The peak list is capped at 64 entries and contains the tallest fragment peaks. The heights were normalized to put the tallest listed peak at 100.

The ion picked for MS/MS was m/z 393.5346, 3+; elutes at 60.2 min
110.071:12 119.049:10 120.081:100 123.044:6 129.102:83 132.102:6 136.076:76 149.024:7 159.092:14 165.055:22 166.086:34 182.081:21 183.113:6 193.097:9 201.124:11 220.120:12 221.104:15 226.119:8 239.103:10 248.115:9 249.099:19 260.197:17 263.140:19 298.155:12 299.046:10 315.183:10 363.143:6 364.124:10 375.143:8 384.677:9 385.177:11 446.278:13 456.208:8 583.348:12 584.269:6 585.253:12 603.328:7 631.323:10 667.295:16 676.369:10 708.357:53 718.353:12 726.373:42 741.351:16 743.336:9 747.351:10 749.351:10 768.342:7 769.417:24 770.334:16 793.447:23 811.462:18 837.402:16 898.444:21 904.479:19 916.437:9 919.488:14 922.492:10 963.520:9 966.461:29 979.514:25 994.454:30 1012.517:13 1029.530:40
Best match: MQDKTEWKL
Probability: 90%
Other possibilities: nothing close
Mods: none
Calculated mass: 1177.5801 Da
Protein match: Splicing factor 3A subunit 1 (SF3A1, Q15459)
Location: 714-722
Taxon: Homo sapiens
Residues whose order the peaks leave open: M1-Q2, D3-K4, T5-E6
Annotation: y1 (132.10); y2 (260.20); y3 (446.28); y5 (676.37); y7 (919.49); y8-18 (1029.53); Imm-W (159.09)

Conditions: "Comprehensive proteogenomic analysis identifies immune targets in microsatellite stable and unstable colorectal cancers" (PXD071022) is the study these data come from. The analysed material came from Homo sapiens. The sample: material: primary tumor tissue (colon); clinical group: colorectal adenocarcinoma; extract: HLA class I peptides (W6/32 immunoprecipitation). Enzyme field: none; sample not digested. Which instrument? Orbitrap Ascend.